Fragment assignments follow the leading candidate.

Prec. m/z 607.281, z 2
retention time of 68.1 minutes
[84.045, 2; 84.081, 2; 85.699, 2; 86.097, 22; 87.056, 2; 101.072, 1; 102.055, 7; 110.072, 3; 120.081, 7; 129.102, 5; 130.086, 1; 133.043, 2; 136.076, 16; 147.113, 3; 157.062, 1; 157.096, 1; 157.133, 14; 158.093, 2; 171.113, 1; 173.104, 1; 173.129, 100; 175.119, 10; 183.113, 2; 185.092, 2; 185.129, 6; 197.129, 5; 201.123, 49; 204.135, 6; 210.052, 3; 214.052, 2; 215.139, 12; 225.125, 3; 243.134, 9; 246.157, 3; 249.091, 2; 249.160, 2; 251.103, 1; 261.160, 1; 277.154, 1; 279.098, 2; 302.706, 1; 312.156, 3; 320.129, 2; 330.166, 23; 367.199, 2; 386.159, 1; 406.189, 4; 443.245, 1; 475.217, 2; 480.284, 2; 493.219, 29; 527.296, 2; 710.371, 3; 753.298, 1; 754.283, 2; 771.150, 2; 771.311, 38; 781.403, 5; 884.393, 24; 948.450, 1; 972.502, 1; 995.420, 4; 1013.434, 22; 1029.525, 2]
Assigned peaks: {"175.119": "y1 +R", "246.157": "y2 +A", "406.189": "y3 +C[+57.0215]", "493.219": "y4 +S", "771.311": "y6 +YD", "386.159": "y6++", "884.393": "y7 +L", "1013.434": "y8 +E", "201.123": "b2 +SL", "330.166": "b3 +E", "443.245": "b4 +L", "158.093": "y1-NH3", "753.298": "y6-H2O", "754.283": "y6-NH3", "995.420": "y8-H2O", "183.113": "b2-H2O", "312.156": "b3-H2O", "173.129": "a2", "215.139": "int LE-CO", "225.125": "int LE-H2O", "243.134": "int LE", "249.160": "int LY-CO", "251.103": "int YD-CO", "277.154": "int LY", "279.098": "int YD", "84.045": "immonium E-H2O", "86.097": "immonium L/I", "102.055": "immonium E", "133.043": "immonium C(cam)", "136.076": "immonium Y"}
Ranked matches:
1) SLELYDSC[+57.0215]AR [almost certain]
Theoretical neutral mass: 1212.5445 Da; Share of listed intensity explained: 80%; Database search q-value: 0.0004; Order not fixed by the main ion series: S1-L2, Y5-D6

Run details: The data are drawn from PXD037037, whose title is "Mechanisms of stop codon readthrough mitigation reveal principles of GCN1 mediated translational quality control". The study covers Caenorhabditis elegans and Homo sapiens. Proteolytic enzyme: trypsin. MS instrument: Q Exactive HF | fragmentation: HCD.